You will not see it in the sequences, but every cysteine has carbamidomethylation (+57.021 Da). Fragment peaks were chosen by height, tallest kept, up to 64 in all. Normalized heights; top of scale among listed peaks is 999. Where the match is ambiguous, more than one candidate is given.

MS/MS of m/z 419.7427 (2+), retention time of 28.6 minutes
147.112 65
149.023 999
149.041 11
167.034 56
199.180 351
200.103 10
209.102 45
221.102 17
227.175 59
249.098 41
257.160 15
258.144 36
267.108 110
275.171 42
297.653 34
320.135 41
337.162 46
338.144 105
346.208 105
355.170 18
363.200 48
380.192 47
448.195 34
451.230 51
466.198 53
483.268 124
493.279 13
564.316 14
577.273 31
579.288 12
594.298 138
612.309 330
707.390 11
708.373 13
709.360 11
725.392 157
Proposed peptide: LIEHAQK
Est. probability: 99%
Lower-ranked matches: nothing close
Formula: C37H63N11O11 | Mass error: -0.0 ppm | Share of listed intensity explained: 62% | Bonds covered: 6 of 6 | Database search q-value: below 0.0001 | From protein: Methionine--tRNA ligase (metG, Q6MMA3) | Protein's organism: Bdellovibrio bacteriovorus | Order not shown by the fragments: none
Peak assignments:
  147.112 y1
  275.171 y2
  346.208 y3
  483.268 y4
  612.309 y5
  725.392 y6
  363.200 y6++
  227.175 b2
  493.279 b4
  564.316 b5
  257.160 y2-H2O
  258.144 y2-NH3
  594.298 y5-H2O
  297.653 y5-H2O++
  708.373 y6-NH3
  199.180 a2
  200.103 internal AQ
  209.102 internal HA
  249.098 internal EH-H2O
  267.108 internal EH
  320.135 internal EHA-H2O
  337.162 internal HAQ
  338.144 internal EHA
  380.192 internal IEH
  451.230 internal IEHA

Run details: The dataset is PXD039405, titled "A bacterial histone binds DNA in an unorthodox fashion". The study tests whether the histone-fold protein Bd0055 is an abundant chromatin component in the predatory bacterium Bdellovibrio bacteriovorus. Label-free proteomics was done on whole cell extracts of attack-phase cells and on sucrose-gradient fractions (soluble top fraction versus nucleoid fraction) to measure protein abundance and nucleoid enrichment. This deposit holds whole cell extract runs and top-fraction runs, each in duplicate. The sample: organism: Bdellovibrio bacteriovorus; material: cells; extract: whole cell extract; method: Q Exactive, HCD, 120 min gradient. enzyme=trypsin. Dissociation method: HCD.